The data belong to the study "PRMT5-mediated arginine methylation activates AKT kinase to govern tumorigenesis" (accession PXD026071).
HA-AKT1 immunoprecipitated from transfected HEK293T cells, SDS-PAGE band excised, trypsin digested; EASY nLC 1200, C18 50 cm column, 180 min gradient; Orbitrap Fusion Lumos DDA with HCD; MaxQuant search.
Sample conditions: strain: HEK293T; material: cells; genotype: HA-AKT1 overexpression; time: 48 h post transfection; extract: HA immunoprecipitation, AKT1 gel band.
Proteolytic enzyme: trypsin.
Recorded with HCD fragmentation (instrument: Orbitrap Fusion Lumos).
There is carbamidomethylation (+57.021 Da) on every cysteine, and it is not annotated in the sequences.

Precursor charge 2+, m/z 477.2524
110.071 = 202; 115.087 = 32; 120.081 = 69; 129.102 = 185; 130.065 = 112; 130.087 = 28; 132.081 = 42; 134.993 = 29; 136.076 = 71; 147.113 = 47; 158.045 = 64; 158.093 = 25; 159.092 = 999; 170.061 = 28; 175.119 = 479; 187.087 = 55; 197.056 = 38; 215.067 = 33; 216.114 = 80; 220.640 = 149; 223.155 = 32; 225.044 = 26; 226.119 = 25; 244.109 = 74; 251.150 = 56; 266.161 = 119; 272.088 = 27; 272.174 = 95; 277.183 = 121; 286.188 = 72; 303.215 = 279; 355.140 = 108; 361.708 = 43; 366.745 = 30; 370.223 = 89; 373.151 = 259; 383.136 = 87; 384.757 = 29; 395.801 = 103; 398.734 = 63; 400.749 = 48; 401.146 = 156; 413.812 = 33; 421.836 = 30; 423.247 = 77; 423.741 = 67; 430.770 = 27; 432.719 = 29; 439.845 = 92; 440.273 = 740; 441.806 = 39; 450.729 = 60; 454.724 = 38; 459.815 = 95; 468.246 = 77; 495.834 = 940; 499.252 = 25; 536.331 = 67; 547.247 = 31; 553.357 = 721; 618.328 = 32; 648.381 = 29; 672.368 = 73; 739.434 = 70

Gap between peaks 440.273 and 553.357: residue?
Peak-to-peak difference 113.084; matches leucine or isoleucine (L/I), residue mass 113.084.

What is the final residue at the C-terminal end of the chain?
Arginine (R).

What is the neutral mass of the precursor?
952.490 Da = 2 × (m/z − 1.00728).

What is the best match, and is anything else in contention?
1) [Formyl]-EGWLHKR [0.90]

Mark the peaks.
110.071	imm. H
158.045	b1+
158.093	y1-NH3+
159.092	imm. W
175.119	y1+
197.056	b2-H2O+
215.067	b2+
216.114	GW-CO internal
223.155	LH-CO internal
244.109	GW internal
251.150	LH internal
266.161	HK internal
277.183	y4++
286.188	y2-NH3+
303.215	y2+
361.708	y5-NH3++
370.223	y5++
373.151	a3+
383.136	b3-H2O+
398.734	y6++
401.146	b3+
423.247	y3-NH3+
440.273	y3+
468.246	p-H2O++
536.331	y4-NH3+
553.357	y4+
739.434	y5+

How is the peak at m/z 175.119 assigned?
The ion at m/z 175.119 is y1+, corresponding to the last residue (R), charge 1+.

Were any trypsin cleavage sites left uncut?
After K6; 1 in total.

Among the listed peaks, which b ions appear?
b1, b2 and b3.